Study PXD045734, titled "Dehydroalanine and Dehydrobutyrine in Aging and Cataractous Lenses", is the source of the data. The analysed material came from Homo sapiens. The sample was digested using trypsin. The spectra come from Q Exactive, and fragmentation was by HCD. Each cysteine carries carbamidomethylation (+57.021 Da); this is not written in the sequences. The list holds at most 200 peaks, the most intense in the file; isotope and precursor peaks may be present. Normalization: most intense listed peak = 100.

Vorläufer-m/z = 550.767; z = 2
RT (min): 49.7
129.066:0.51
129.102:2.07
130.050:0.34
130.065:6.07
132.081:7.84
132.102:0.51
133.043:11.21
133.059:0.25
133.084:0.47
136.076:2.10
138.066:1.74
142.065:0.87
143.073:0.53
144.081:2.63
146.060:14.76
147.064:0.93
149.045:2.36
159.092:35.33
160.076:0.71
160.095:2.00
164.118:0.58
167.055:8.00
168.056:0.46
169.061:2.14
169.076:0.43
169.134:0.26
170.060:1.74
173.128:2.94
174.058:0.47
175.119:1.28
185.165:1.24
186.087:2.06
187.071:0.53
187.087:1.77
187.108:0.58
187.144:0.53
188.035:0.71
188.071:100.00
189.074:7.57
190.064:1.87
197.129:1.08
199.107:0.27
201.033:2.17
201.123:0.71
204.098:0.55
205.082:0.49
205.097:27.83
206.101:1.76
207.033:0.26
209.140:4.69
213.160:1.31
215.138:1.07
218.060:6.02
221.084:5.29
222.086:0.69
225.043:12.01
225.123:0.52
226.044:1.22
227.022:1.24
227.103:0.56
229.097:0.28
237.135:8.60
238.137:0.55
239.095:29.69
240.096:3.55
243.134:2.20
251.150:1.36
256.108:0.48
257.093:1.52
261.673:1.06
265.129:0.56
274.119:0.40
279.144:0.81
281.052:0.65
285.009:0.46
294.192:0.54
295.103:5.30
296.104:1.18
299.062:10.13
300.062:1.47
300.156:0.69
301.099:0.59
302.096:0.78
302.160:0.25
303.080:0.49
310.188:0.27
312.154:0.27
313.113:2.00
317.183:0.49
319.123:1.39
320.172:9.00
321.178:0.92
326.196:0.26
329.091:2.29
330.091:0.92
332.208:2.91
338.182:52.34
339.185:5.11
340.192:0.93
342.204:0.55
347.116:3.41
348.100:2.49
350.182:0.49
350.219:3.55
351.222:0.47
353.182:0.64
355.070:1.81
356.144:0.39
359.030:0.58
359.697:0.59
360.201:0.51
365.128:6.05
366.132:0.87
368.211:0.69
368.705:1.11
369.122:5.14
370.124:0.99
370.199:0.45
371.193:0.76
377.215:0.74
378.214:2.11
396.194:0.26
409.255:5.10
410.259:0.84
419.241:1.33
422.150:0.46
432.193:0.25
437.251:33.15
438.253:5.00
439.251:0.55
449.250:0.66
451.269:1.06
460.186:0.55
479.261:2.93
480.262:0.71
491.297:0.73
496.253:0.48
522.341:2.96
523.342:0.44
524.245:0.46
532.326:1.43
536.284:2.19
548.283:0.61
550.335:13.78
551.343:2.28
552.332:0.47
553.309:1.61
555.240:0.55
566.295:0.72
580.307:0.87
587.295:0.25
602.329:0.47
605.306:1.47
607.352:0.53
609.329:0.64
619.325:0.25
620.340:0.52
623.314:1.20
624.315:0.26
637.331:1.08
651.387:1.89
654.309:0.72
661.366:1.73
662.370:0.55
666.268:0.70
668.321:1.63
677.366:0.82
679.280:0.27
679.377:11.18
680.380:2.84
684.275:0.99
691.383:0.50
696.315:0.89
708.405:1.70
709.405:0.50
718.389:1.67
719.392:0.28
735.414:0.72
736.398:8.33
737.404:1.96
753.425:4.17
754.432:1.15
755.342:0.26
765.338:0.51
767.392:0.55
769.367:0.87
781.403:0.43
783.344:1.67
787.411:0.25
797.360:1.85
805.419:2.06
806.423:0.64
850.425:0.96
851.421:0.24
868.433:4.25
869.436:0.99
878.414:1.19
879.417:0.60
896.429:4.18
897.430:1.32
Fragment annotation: 133.043 C(cam) immonium | 159.092 W immonium | 160.095 W immonium isotope | 173.128 a2+ | 187.087 y1-H2O+ | 201.123 b2+ | 205.097 y1+ | 206.101 y1+ isotope | 300.156 internal-LEG | 310.188 a3+ | 320.172 b3-H2O+ | 321.178 b3-H2O+ isotope | 338.182 b3+ | 339.185 b3+ isotope | 340.192 b3+ 2nd isotope | 342.204 internal-VLE | 347.116 y2-H2O+ | 350.219 internal-LHV | 351.222 internal-LHV isotope | 359.697 b7-H2O++ | 360.201 b7-H2O++ isotope | 365.128 y2+ | 366.132 y2+ isotope | 368.705 b7++ | 409.255 a4+ | 410.259 a4+ isotope | 419.241 b4-H2O+ | 422.150 y3+ | 437.251 b4+ | 438.253 b4+ isotope | 460.186 internal-LEGC | 479.261 internal-HVLE | 480.262 internal-HVLE isotope | 532.326 b5-H2O+ | 651.387 a6+ | 661.366 b6-H2O+ | 662.370 b6-H2O+ isotope | 679.377 b6+ | 680.380 b6+ isotope | 708.405 a7+ | 709.405 a7+ isotope | 718.389 b7-H2O+ | 719.392 b7-H2O+ isotope | 736.398 b7+ | 737.404 b7+ isotope | 868.433 a8+ | 869.436 a8+ isotope | 878.414 b8-H2O+ | 879.417 b8-H2O+ isotope | 896.429 b8+ | 897.430 b8+ isotope
Hits:
  SLHVLEGCW	99%
Modified residues: only the fixed ones
Chemical formula: C49H73N13O14S
Calculated monoisotopic mass: 1099.5121 Da
Bonds covered: 6 of 8
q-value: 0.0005
Observed mass: 1099.519 Da
Termini: one end was not made by the enzyme
Order taken from the database: S1-L2, L5-E6